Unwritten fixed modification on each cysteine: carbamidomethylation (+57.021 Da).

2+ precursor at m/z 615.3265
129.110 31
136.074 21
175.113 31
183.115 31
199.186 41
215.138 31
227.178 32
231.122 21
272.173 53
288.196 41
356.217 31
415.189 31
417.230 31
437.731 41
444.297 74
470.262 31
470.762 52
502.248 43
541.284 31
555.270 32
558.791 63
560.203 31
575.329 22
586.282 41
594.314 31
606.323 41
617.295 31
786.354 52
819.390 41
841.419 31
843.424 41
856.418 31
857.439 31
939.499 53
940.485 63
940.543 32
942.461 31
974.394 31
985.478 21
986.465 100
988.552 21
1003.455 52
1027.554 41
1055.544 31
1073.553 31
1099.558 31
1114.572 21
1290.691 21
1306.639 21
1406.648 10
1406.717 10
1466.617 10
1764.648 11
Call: LLEGEEDRLR (0.99)
Chemical formula: C51H88N16O19
Error: -2.2 ppm
Share of listed intensity explained: 32%
Backbone bonds with an ion: 6 of 9
Neutral mass: 1228.638 Da
Peak labels: 986.465 -> y8-NH3, 558.791 -> y9^2, 786.354 -> b7, 502.248 -> y8^2, 199.186 -> a2, 437.731 -> y7^2, 606.323 -> precursor-H2O^2, 1027.554 -> a9, 227.178 -> b2, 356.217 -> b3, 942.461 -> b8, 1055.544 -> b9, 1099.558 -> y9-NH3, 985.478 -> y8-H2O

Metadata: Sample species: Cyprinus carpio. Sample details: material: skin mucus; treatment: Ichthyophthirius multifiliis exposure by cohabitation; time: 1 day post-exposure; group: exposed 1 day. The proteins were cleaved with trypsin. The spectra were recorded on TripleTOF 5600.